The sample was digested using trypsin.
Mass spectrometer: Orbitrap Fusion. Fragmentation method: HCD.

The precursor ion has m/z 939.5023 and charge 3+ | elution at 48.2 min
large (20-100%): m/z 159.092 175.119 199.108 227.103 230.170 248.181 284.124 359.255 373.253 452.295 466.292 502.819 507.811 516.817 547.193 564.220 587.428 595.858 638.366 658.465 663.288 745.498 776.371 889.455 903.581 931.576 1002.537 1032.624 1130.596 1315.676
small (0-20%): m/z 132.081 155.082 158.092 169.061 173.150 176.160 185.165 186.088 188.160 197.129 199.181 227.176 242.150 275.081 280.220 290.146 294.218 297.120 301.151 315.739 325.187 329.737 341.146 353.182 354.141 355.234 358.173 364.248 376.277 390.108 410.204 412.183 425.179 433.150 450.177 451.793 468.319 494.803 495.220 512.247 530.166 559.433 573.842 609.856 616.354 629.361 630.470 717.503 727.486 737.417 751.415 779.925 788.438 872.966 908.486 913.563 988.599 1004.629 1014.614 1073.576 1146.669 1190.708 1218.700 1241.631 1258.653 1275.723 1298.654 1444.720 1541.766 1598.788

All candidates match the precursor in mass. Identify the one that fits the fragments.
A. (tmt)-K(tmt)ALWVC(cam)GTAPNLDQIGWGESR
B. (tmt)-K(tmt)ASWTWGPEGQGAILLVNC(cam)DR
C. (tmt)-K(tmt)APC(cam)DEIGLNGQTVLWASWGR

(tmt)-K(tmt)ASWTWGPEGQGAILLVNC(cam)DR, listed as B. Compare the matched b and y ions: 5 for A, 31 for B and 5 for C.

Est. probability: 99%
Peak labels:
internal GP: 155.082
y1-NH3: 158.092
immonium W: 159.092
y1: 175.119
internal GQ: 186.088
internal PE-CO: 199.108
internal IL-CO: 199.181
internal PE: 227.103
internal IL: 227.176
cleaved tag: 230.170
internal GAI: 242.150
internal NC(cam): 275.081
internal GPE: 284.124
y2: 290.146
b1(2+): 294.218
b2(2+): 329.737
internal GPEG: 341.146
internal GAIL: 355.234
b3-H2O(2+): 364.248
b3(2+): 373.253
internal NC(cam)D: 390.108
internal PEGQ: 412.183
y3-NH3: 433.150
y3: 450.177
b4(2+): 466.292
b5-H2O(2+): 507.811
b5(2+): 516.817
y4-NH3: 547.193
a1: 559.433
y4: 564.220
b1: 587.428
b6(2+): 609.856
b7-H2O(2+): 629.361
a2: 630.470
b7(2+): 638.366
b2: 658.465
y5: 663.288
a3: 717.503
b3-H2O: 727.486
b3: 745.498
b9(2+): 751.415
y6: 776.371
b10(2+): 779.925
y7: 889.455
a4: 903.581
b4-H2O: 913.563
b4: 931.576
y8: 1002.537
a5: 1004.629
b5-H2O: 1014.614
b5: 1032.624
y9: 1073.576
y10: 1130.596
a6: 1190.708
b6: 1218.700
y11-NH3: 1241.631
y11: 1258.653
b7: 1275.723
y12-NH3: 1298.654
y12: 1315.676
y13: 1444.720
y14: 1541.766
y15: 1598.788